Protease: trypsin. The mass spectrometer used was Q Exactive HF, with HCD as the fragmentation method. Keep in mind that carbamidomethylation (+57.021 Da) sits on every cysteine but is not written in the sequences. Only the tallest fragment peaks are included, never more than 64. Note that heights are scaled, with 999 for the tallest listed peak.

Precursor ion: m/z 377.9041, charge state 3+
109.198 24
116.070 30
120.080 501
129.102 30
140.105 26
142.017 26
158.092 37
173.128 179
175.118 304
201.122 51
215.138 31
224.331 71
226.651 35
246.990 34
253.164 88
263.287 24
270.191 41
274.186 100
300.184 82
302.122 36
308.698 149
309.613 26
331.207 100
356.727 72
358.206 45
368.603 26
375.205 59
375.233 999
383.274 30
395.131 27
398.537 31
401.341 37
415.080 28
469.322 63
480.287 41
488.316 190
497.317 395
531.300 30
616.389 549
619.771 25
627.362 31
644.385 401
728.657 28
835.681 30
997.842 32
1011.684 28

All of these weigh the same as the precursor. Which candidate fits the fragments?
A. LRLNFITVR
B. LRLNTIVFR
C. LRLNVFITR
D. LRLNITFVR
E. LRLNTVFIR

Selected: A, LRLNFITVR.

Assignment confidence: 99%
Annotation: 120.080: imm. F | 158.092: y1-NH3 | 173.128: int TV-CO | 175.118: y1 | 201.122: int TV | 215.138: int IT | 253.164: b2-NH3 | 270.191: b2 | 274.186: y2 | 358.206: y3-NH3 | 375.233: y3 | 383.274: b3 | 469.322: a4 | 480.287: b4-NH3 | 488.316: y4 | 497.317: b4 | 531.300: int RLNF | 616.389: a5 | 627.362: b5-NH3 | 644.385: b5